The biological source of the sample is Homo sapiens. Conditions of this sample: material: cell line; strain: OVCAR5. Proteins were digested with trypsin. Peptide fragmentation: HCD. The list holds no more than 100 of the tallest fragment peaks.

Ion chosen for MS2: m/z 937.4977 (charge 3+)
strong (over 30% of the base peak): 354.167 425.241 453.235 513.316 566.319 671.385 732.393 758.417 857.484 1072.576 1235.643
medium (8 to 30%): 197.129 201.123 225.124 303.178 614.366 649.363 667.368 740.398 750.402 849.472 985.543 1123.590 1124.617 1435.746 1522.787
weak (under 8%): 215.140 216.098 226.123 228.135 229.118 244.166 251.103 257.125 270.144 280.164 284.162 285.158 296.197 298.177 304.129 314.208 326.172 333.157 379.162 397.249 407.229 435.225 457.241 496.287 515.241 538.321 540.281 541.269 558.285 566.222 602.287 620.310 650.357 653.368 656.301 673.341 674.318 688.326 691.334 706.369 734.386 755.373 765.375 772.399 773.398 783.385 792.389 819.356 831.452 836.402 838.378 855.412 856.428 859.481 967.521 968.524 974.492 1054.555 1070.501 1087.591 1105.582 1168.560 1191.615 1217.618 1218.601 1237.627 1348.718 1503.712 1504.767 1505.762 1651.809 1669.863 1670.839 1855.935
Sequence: Q(deam)IEVLTTVANAFSSLYSQVSGTPLQR 0.65 / QIEVLTTVANAFSSLYSQVSGTPLQR with an M+1 precursor 0.25
Either deamidation, or the instrument picked a heavier isotope.
Organism: Homo sapiens
Labelled peaks under the best match:
mz,ion
201.12,int TV
215.14,a(2)+
216.10,int SQ
225.12,b(2)-H2O+
228.14,int QV
229.12,int EV
251.10,int YS
257.13,int ANA
285.16,int VAN
296.20,int VLT-H2O
303.18,y(2)+
314.21,int VLT
333.16,int NAF
354.17,b(3)-H2O+
379.16,int YSQ
435.23,int FSSL
453.24,b(4)-H2O+
496.29,y(4)-NH3+
513.32,y(4)+
566.32,b(5)-H2O+
614.37,y(5)+
653.37,y(6)-H2O+
667.37,b(6)-H2O+
671.39,y(6)+
758.42,y(7)+
857.48,y(8)+
968.52,y(9)-NH3+
985.54,y(9)+
1072.58,y(10)+
1235.64,y(11)+
1348.72,y(12)+
1435.75,y(13)+
1504.77,y(14)-H2O+
1505.76,y(14)-NH3+
1522.79,y(14)+
1669.86,y(15)+